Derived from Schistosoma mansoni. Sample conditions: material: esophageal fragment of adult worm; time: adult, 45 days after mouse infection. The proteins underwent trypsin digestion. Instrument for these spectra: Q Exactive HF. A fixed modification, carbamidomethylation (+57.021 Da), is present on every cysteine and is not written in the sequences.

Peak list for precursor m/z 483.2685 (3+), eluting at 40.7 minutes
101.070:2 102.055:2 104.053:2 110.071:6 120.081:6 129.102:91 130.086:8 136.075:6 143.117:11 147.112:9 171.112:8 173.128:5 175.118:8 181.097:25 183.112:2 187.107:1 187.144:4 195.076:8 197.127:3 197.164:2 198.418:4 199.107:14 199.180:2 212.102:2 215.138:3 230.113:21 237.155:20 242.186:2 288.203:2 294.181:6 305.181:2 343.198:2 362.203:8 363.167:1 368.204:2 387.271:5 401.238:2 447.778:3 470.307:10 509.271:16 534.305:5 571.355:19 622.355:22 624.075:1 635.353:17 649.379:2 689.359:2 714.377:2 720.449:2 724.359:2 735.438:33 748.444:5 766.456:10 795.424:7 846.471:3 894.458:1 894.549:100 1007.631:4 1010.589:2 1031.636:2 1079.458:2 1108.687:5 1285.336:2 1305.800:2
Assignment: TQKLENVTM[Oxidation]VLR
Confidence in the match: high, 90%
Modified residues: oxidation on M9; Formula: C61H110N18O20S; Mass error: -1.9 ppm; Precursor neutral mass: 1446.784 Da
Ions assigned:
101.070 2 imm. Q
102.055 2 imm. E
104.053 2 imm. M
110.071 6 ?
120.081 6 ?
129.102 91 ?
130.086 8 ?
136.075 6 ?
143.117 11 ?
147.112 9 ?
171.112 8 ?
173.128 5 ?
175.118 8 y1
181.097 25 ?
183.112 2 ?
187.107 1 ?
187.144 4 ?
195.076 8 ?
197.127 3 ?
197.164 2 ?
198.418 4 ?
199.107 14 ?
199.180 2 ?
212.102 2 b2-H2O
215.138 3 ?
230.113 21 b2
237.155 20 ?
242.186 2 ?
288.203 2 y2
294.181 6 ?
305.181 2 ?
343.198 2 ?
362.203 8 ?
363.167 1 ?
368.204 2 ?
387.271 5 y3
401.238 2 ?
447.778 3 ?
470.307 10 y4-CH4SO
509.271 16 ?
534.305 5 y4
571.355 19 y5-CH4SO
622.355 22 ?
624.075 1 ?
635.353 17 y5
649.379 2 ?
689.359 2 ?
714.377 2 b6
720.449 2 ?
724.359 2 ?
735.438 33 ?
748.444 5 ?
766.456 10 ?
795.424 7 ?
846.471 3 ?
894.458 1 ?
894.549 100 ?
1007.631 4 ?
1010.589 2 ?
1031.636 2 ?
1079.458 2 ?
1108.687 5 ?
1285.336 2 ?
1305.800 2 ?